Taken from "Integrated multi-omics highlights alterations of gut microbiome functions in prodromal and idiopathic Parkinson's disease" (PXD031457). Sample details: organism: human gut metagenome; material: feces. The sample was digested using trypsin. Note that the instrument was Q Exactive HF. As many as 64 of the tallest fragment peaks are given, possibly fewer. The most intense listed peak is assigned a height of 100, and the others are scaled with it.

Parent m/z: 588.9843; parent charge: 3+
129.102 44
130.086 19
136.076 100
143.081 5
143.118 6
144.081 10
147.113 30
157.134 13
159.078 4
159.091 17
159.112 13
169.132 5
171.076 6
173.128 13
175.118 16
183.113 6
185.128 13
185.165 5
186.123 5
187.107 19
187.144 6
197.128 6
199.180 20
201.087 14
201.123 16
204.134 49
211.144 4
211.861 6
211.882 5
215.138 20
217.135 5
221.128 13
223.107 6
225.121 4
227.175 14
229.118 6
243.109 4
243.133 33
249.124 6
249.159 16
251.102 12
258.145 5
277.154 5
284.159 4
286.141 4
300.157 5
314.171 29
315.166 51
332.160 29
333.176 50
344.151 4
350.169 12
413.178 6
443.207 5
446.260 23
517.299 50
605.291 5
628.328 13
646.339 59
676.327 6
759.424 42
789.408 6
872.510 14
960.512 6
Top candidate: VSYISTGGGALLEAIEGK
Chance of being right: 0.99
PTMs: none
Molecular formula: C78H129N19O27
Calculated mass: 1763.9305 Da
Bonds covered: 10 of 17
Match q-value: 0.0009
Specificity: one end was not made by the enzyme
Order not fixed by the main ion series: V1-S2, I4-A10
Ion assignments: 129.10 y1-H2O; 130.09 y1-NH3; 136.08 immonium Y; 147.11 y1; 157.13 int. AL-CO; 159.08 int. TG; 159.11 a2; 173.13 int. IS-CO; 183.11 int. IS-H2O; 185.13 int. AL; 186.12 y2-H2O; 187.11 b2; 199.18 int. LL-CO; 201.09 int. EA; 201.12 int. IS; 204.13 y2; 215.14 int. LE-CO; 223.11 int. SY-CO; 225.12 int. LE-H2O; 227.18 int. LL; 243.11 int. GGGA; 243.13 int. LE; 249.16 int. YI-CO; 251.10 int. SY; 277.15 int. YI; 300.16 int. IEG; 314.17 int. LEA; 315.17 y3-H2O; 332.16 b3-H2O; 333.18 y3; 350.17 b3; 446.26 y4; 517.30 y5; 628.33 y6-H2O; 646.34 y6; 759.42 y7; 872.51 y8